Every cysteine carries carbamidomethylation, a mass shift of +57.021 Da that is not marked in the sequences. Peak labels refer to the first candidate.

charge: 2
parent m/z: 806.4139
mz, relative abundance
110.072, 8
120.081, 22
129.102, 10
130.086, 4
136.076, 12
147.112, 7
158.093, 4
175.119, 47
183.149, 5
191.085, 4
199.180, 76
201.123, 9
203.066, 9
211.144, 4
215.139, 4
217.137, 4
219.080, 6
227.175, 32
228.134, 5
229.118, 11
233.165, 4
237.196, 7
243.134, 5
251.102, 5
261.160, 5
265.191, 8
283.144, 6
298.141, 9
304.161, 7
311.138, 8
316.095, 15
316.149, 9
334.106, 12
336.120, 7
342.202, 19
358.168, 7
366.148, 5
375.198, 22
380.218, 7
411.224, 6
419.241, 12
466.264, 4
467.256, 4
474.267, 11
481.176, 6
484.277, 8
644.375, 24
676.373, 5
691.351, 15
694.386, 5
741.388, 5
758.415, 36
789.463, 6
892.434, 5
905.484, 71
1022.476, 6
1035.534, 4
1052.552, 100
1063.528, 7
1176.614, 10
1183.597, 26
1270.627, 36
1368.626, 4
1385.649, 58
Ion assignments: 120.081 imm(F) | 158.093 y1-NH3 | 175.119 y1 | 191.085 internal SM-CO | 199.180 a2 | 201.123 internal LD-CO | 203.066 internal DS | 219.080 internal SM | 227.175 b2 | 229.118 internal LD | 298.141 internal LDS-H2O | 304.161 y2 | 316.095 internal DSM-H2O | 316.149 internal LDS | 334.106 internal DSM | 342.202 b3 | 358.168 y3-NH3 | 366.148 internal SMF | 375.198 y3 | 411.224 b4-H2O | 474.267 y4 | 481.176 internal DSMF | 644.375 y6 | 741.388 y7-NH3 | 758.415 y7 | 905.484 y8 | 1035.534 y9-NH3 | 1052.552 y9 | 1183.597 y10 | 1270.627 y11 | 1368.626 y12-NH3 | 1385.649 y12
Candidate peptides:
1. LLDSMFFNGLVAER | confident, 99%
Modified residues: none; Elemental formula: C73H114N18O21S; Theoretical neutral mass: 1610.8127 Da; Error: +0.4 ppm; Share of listed intensity explained: 77%; Precursor neutral mass: 1610.813 Da; Order not shown by the fragments: G9-L10

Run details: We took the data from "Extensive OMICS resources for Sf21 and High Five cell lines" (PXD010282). Species listed for the study: Spodoptera frugiperda and Trichoplusia ni. Conditions of this sample: strain: Sf21; material: cells; extract: tryptic peptides, high pH reversed-phase prefractionated; method: MaxQuant Andromeda peak list, HCD FTMS. Digestion: trypsin. Fragment peaks have been charge-reduced to 1+ wherever their charge could be determined.